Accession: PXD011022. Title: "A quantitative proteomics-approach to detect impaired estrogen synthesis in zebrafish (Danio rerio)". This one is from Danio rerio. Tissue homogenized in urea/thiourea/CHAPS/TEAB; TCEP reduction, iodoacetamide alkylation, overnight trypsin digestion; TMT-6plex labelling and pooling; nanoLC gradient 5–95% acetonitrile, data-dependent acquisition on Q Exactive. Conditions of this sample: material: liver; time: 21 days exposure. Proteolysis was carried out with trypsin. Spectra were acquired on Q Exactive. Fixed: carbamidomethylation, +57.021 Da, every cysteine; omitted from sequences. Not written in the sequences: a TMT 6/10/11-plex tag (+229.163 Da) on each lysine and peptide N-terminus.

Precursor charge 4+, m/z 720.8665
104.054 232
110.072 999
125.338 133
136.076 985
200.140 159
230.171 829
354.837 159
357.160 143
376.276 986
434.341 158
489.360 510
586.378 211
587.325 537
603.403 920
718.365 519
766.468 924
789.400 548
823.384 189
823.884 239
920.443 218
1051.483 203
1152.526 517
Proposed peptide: IEDMAMMTHLNEPCVLYNLK
Confidence in the match: near certain
Alternatives: none close
Elemental formula: C120[13C]8H208N28[15N]2O36S4
Calculated mass: 2879.4459 Da
Cleavages seen: 11 of 19
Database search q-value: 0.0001
Neutral mass: 2879.437 Da
Stretches of unproven order: I1-D3, H9-E12, P13-L16
Peak assignments:
M immonium: 104.054
H immonium: 110.072
Y immonium: 136.076
tag ion: 230.171
int(PCV): 357.160
y1: 376.276
y2: 489.360
y3-NH3: 586.378
b3: 587.325
y3: 603.403
b4: 718.365
y4: 766.468
b5: 789.400
b12 2+: 823.384
b12 2+ isotope: 823.884
b6: 920.443
b7: 1051.483
b8: 1152.526